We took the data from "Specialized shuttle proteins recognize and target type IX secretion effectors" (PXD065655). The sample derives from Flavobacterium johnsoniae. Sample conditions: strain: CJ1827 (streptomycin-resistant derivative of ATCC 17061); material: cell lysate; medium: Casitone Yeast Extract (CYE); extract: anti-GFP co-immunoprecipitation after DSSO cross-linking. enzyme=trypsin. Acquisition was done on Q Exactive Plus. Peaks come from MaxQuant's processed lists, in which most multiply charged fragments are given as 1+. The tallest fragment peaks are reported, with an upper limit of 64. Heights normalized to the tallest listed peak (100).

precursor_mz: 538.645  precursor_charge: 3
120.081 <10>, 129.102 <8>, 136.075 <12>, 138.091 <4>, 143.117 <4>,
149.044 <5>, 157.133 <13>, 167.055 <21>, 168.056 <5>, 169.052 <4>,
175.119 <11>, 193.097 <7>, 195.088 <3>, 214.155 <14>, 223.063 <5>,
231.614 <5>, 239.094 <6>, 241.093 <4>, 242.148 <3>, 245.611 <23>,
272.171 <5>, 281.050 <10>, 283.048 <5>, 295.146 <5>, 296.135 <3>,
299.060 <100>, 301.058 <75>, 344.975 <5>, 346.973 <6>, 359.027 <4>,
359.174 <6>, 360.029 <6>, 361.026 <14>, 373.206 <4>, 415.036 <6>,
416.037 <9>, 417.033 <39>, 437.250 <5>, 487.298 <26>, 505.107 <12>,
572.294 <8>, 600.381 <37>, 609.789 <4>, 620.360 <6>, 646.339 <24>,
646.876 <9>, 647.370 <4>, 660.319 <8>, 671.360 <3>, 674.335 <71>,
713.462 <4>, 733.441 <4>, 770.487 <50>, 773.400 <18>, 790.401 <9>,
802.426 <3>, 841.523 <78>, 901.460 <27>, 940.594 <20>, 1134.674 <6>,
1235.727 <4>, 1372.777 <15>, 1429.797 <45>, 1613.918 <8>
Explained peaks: 175.119 y1; 487.298 y4; 600.381 y5; 713.462 y6; 770.487 y7; 841.523 y8; 940.594 y9; 1134.674 y10; 1235.727 y11; 646.876 y12++; 1429.797 y13; 674.335 b6; 773.400 b7; 901.460 b9; 157.133 a2; 646.339 a6; 1613.918 p; 195.088 internal-HG; 214.155 internal-QI-CO; 242.148 internal-QI; 296.135 internal-TH[Carbamidomethyl]
Suggested sequence: ALHGTH[Carbamidomethyl]VAGIIAQIR
Confidence in the match: favoured, 80%
Other contenders: [Carbamidomethyl]-ALHGTHVAGIIAQIR (outside chance, 5%)
Protein: Subtilase family protein (SAMN05444388_101751, A0A1M5H8U8); Taxon: Flavobacterium johnsoniae; Measured neutral mass: 1612.913 Da